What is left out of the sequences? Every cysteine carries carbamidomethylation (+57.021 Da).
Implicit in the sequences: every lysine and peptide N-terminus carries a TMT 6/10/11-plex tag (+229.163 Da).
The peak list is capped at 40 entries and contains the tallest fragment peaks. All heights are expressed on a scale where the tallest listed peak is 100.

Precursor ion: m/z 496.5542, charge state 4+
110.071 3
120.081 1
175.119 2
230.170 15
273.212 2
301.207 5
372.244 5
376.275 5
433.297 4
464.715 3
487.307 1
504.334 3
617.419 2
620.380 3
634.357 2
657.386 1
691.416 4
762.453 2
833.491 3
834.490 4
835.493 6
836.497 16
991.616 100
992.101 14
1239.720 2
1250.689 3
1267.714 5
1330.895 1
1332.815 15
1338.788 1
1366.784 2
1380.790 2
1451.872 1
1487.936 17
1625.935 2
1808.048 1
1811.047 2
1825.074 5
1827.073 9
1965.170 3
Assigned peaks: 376.28 y1+; 504.33 y2+; 617.42 y3+; 1267.71 b6+; 634.36 b6++; 1366.78 b7+; 487.31 y2-NH3+; 1451.87 y8-NH3+; 1250.69 b6-NH3+; 1239.72 a6+; 1338.79 a7+; 992.10 p++; 110.07 imm(H); 230.17 cleaved tag
Peptide call: REHEKEVLQK
Estimated confidence: 90%
Mods: only the fixed ones; Theoretical neutral mass: 1982.1881 Da; Precursor mass error: -0.2 ppm; Share of listed intensity explained: 21%; Bond coverage: 4 of 9; Protein: Stathmin (STMN1, P16949); Position in protein: 76-85; Species: Homo sapiens; Order not fixed by the main ion series: R1-E6

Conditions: Origin (species): Homo sapiens. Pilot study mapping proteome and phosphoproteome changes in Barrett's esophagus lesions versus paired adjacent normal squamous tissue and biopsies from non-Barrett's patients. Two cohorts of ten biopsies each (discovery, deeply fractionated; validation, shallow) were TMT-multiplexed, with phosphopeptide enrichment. Sample details: material: esophageal biopsy; multiplexed: Barrett's esophagus, paired adjacent normal and non-Barrett's control biopsies. The proteins had been digested by trypsin. Tandem mass spectra were obtained on Q Exactive HF-X. These are deconvoluted peaks, so an ion of higher charge, the precursor included, can appear at its 1+ m/z.